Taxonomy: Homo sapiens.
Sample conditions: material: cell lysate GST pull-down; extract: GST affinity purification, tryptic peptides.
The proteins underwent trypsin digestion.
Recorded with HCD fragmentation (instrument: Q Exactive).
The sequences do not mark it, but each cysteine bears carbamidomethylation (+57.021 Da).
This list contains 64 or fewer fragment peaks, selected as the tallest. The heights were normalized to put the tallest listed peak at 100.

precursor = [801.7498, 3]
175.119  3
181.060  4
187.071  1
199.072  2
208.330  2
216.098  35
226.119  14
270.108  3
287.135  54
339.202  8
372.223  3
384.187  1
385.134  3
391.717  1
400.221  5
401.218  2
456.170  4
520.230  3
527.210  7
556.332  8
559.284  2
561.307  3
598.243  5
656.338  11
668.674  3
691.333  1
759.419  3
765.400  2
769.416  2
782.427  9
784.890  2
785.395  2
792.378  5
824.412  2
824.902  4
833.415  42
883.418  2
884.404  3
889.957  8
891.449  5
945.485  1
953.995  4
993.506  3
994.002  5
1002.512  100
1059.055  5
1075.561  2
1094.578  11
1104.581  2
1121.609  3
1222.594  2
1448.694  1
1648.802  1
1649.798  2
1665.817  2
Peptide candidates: {"SQALPQLPGSSSEPLEPEPGRAR": "99%"}
Formula: C102H167N31O36
Calculated mass: 2402.2190 Da
Precursor error: +3.6 ppm
Bonds covered: 10 of 22
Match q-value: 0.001
Protein's organism: Homo sapiens
Observed mass: 2402.228 Da
Termini: one end was not made by the enzyme
Peak assignments:
175.119 → y1
556.332 → y5
782.427 → y7
391.717 → y7^2+
1121.609 → y10
561.307 → y10^2+
784.890 → y15^2+
1665.817 → y16
833.415 → y16^2+
889.957 → y17^2+
1002.512 → y19^2+
1059.055 → y20^2+
1094.578 → y21^2+
216.098 → b2
287.135 → b3
400.221 → b4
765.400 → y7-NH3
1104.581 → y10-NH3
1648.802 → y16-NH3
824.412 → y16-H2O^2+
824.902 → y16-NH3^2+
993.506 → y19-H2O^2+
994.002 → y19-NH3^2+
199.072 → b2-NH3
270.108 → b3-NH3
372.223 → a4
226.119 → int PQ
339.202 → int LPQ
785.395 → y15^2+ iso1
1649.798 → y16-NH3 iso1